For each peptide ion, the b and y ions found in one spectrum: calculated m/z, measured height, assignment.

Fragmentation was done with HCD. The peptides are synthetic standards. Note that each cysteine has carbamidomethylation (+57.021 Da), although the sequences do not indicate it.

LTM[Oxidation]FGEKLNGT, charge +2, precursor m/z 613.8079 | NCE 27
120.066|53 y1; 177.087|26 y2; 215.139|67 b2; 291.130|11 y3;
362.174|36 b3; 404.214|4 y4; 506.742|88 y9(2+); 509.243|11 b4;
525.768|16 b9(2+); 532.309|19 y5; 554.279|14 b10(2+); 557.266|52 y10(2+);
566.264|4 b5; 661.352|15 y6; 695.307|9 b6; 718.373|83 y7;
823.402|8 b7; 865.441|100 y8; 936.486|16 b8; 1012.477|52 y9;
1050.529|13 b9; 1107.550|4 b10; 1113.525|12 y10

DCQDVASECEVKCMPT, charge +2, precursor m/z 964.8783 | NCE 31
217.118|100 y2; 276.065|27 b2; 348.159|6 y3; 404.123|14 b3;
508.189|2 y4; 519.150|42 b4; 618.219|15 b5; 636.284|24 y5;
689.256|10 b6; 735.353|4 y6; 791.303|3 b13(2+); 905.331|3 b8;
905.349|3 b15(2+); 1153.469|3 y9; 1240.501|10 y10; 1293.472|6 b11;
1311.538|14 y11; 1410.606|2 y12; 1525.633|3 y13; 1581.598|5 b13;
1712.638|7 b14

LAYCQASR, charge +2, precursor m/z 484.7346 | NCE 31
175.119|6 y1; 185.128|28 b2; 231.127|1 y4(2+); 262.151|7 y2;
311.142|9 y5(2+); 333.188|16 y3; 348.192|3 b3; 392.674|21 y6(2+);
428.193|2 y7(2+); 461.247|41 y4; 508.222|1 b4; 621.277|74 y5;
784.341|100 y6; 855.378|49 y7

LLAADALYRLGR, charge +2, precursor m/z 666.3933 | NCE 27
175.119|8 y1; 227.175|16 b2; 232.140|3 y2; 298.213|9 b3;
345.224|5 y3; 369.250|2 b4; 424.759|100 y7(2+); 482.272|3 y8(2+);
484.277|7 b5; 501.326|2 y4; 517.791|3 y9(2+); 553.309|13 y10(2+);
555.314|3 b6; 609.851|6 y11(2+); 664.389|3 y5; 668.398|2 b7;
777.473|2 y6; 848.510|6 y7; 963.537|2 y8; 987.562|3 b9;
1034.574|2 y9; 1105.611|4 y10; 1157.668|6 b11

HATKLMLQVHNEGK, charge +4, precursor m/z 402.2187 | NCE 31
104.055|31 Imm-M; 147.113|100 y1; 204.134|42 y2; 209.103|95 b2;
219.627|9 b4(2+); 276.169|39 b5(2+); 292.643|12 y5(2+); 310.151|26 b3;
333.177|6 y3; 341.689|12 b6(2+); 342.177|10 y6(2+); 387.218|8 b10(3+);
398.231|26 b7(2+); 406.206|10 y7(2+); 425.233|21 b11(3+); 438.246|30 b4;
447.220|42 y4; 462.260|8 b8(2+); 462.749|36 y8(2+); 468.247|15 b12(3+);
487.254|13 b13(3+); 490.270|7 y13(3+); 511.794|12 b9(2+); 528.269|26 y9(2+);
551.330|10 b5; 580.324|15 b10(2+); 584.279|42 y5; 584.811|11 y10(2+);
683.347|36 y6; 811.406|18 y7; 924.490|10 y8

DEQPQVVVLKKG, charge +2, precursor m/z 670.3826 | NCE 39
204.134|74 y2; 245.077|100 b2; 332.229|44 y3; 373.135|23 b3;
445.313|26 y4; 470.188|2 b4; 484.319|16 y9(2+); 544.382|27 y5;
598.247|3 b5; 643.450|21 y6; 697.315|4 b6; 742.519|14 y7;
796.384|2 b7; 870.577|7 y8; 967.630|35 y9

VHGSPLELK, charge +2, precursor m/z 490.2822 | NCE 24
147.113|7 y1; 237.135|62 b2; 260.197|19 y2; 294.156|4 b3;
296.166|1 b6(2+); 360.687|1 b7(2+); 381.188|5 b4; 389.239|1 y3;
417.229|1 b8(2+); 440.748|100 y8(2+); 478.241|1 b5; 502.324|1 y4;
591.325|1 b6; 599.376|5 y5; 686.408|4 y6; 720.367|14 b7;
743.430|72 y7; 833.452|5 b8; 880.489|1 y8

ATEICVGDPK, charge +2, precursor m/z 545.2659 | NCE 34
147.113|7 y1; 173.092|13 b2; 244.166|100 y2; 258.145|1 y5(2+);
302.135|10 b3; 338.160|1 y6(2+); 359.193|2 y3; 394.702|1 y7(2+);
415.219|2 b4; 416.214|12 y4; 515.282|11 y5; 575.249|1 b5;
675.313|27 y6; 788.397|18 y7; 846.366|1 b8; 917.440|13 y8;
1018.487|1 y9

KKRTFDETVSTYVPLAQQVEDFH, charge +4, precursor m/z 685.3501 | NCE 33
129.102|20 b2(2+); 156.077|100 y1; 257.197|1 b2; 303.145|30 y2;
323.645|1 y5(2+); 388.724|2 b6(2+); 398.216|1 b10(3+); 418.172|16 y3;
486.253|1 b12(3+); 503.769|6 b8(2+); 519.275|1 b13(3+); 547.215|22 y4;
551.626|2 b14(3+); 553.304|16 b9(2+); 592.291|24 y10(2+); 596.820|10 b10(2+);
646.283|25 y5; 647.344|33 b11(2+); 698.372|2 b18(3+); 728.875|76 b12(2+);
774.342|11 y6; 776.441|3 b6; 778.409|76 b13(2+); 826.936|3 b14(2+);
883.478|6 b15(2+); 902.400|6 y7; 905.484|2 b7; 918.996|8 b16(2+);
973.437|15 y8; 983.026|1 b17(2+); 1086.521|3 y9; 1105.600|4 b9;
1183.574|11 y10; 1293.680|2 b11

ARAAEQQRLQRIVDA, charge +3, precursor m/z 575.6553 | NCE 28
205.082|17 y2; 228.146|13 b2; 314.164|6 b6(2+); 456.244|19 b8(2+);
485.793|7 y8(2+); 499.262|35 b5; 512.786|8 b9(2+); 549.823|5 y9(2+);
573.336|6 y5; 576.815|13 b10(2+); 613.852|58 y10(2+); 627.321|8 b6;
678.373|8 y11(2+); 701.394|10 y6; 713.892|21 y12(2+); 749.410|100 y13(2+);
814.478|11 y7

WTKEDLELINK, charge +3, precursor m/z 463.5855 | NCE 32
147.113|25 y1; 187.624|1 y3(2+); 244.166|5 y4(2+); 261.156|100 y2;
288.134|4 b2; 330.653|4 b5(2+); 365.229|1 y6(2+); 374.240|49 y3;
387.195|1 b6(2+); 416.229|1 b3; 451.716|1 b7(2+); 487.324|49 y4;
545.272|3 b4; 551.311|8 y9(2+); 601.835|11 y10(2+); 616.366|25 y5;
660.299|12 b5; 729.451|5 y6; 773.383|4 b6; 844.477|6 y7;
902.425|3 b7; 973.520|14 y8; 1015.509|1 b8